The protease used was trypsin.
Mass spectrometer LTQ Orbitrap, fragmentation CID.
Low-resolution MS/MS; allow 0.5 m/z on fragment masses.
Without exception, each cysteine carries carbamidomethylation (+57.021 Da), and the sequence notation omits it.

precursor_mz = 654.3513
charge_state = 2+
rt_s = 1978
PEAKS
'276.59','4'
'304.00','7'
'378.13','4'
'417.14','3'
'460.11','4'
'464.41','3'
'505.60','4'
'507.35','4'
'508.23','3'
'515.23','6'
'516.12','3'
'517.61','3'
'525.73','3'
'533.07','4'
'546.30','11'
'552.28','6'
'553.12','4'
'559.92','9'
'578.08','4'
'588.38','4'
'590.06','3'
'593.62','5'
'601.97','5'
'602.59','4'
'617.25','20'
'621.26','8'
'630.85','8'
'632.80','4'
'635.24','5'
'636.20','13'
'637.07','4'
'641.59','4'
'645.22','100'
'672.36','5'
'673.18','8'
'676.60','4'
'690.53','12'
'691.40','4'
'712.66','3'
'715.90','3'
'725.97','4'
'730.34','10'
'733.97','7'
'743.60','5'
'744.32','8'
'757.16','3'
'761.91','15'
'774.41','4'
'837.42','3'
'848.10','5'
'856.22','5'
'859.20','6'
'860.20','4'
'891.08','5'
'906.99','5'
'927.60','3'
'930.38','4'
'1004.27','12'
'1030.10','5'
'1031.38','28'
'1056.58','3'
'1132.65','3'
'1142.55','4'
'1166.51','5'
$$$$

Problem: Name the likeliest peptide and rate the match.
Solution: {"LYTAELAEIER": "99%"}

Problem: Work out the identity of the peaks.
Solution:
ion	m/z
y2	304.00
y3	417.14
y4	546.30
y5	617.25
y6	730.34
y7	859.20
y8	930.38
y9	1031.38
b3	378.13
b5	578.08
b9	1004.27
b6-H2O	673.18
b7-H2O	744.32
parent-H2O++	645.22
y7 isotope	860.20